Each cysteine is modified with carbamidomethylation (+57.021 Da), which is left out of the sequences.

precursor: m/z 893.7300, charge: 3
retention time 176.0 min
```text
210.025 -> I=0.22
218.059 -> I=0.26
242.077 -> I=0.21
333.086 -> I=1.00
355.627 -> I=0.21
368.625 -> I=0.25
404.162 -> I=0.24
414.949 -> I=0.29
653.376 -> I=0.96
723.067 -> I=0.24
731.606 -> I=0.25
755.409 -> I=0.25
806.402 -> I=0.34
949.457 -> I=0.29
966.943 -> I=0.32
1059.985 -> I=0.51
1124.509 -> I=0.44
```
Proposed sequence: GCDVEGMLDQDGHLLEEFTAWEK
Confidence in the match: 0.60
Alternatives: something unlisted 0.40
Measured neutral mass: 2678.168 Da
Peaks accounted for: 333.086 [b3], 1059.985 [y18^2], 1124.509 [y19^2], 218.059 [b2]

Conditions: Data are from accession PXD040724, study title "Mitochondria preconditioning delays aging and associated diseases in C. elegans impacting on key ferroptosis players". Taxonomy: Caenorhabditis elegans. Recorded for this sample: material: whole worms; extract: tryptic digest of worm lysate. The proteins were cleaved with trypsin. Tandem mass spectra were obtained on Q Exactive.